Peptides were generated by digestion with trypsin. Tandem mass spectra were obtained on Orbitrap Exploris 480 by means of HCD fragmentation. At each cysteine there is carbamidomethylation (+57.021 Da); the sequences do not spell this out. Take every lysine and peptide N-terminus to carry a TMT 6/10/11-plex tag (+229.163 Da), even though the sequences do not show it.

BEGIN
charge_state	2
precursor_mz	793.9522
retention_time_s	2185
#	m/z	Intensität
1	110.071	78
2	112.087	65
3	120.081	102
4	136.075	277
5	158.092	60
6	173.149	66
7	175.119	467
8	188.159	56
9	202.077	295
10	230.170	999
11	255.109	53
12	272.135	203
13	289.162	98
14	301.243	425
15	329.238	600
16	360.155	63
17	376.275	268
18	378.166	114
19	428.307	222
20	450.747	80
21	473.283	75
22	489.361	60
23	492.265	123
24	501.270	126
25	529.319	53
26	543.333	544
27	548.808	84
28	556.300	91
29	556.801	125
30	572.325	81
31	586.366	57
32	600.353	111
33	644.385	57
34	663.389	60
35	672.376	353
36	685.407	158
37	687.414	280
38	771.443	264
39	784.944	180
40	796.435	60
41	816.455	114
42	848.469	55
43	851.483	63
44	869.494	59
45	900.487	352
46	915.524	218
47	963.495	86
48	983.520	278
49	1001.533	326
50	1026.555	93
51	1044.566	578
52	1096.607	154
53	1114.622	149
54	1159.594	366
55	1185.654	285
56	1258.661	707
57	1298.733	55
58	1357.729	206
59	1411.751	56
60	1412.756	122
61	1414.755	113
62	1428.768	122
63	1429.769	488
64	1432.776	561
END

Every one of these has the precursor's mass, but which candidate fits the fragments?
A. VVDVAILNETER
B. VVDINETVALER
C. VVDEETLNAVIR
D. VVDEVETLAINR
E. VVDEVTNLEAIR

VVDEVETLAINR, listed as D. Matched ions (b and y): 8 for A, 8 for B, 10 for C, 20 for D and 12 for E.

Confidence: 99%
Fragment assignments:
ion	m/z
immonium R-NH3	112.09
y1-NH3	158.09
y1	175.12
intact tag	230.17
y2-NH3	272.14
y2	289.16
a1	301.24
b1	329.24
b2	428.31
y4	473.28
b3	543.33
y5	586.37
a4	644.39
b4	672.38
y6	687.41
b5	771.44
precursor-H2O^2	784.94
y7	816.46
b6	900.49
y8	915.52
b7-H2O	983.52
b7	1001.53
y9-H2O	1026.56
y9	1044.57
b8-H2O	1096.61
b8	1114.62
y10	1159.59
b9	1185.65
y11	1258.66
b10	1298.73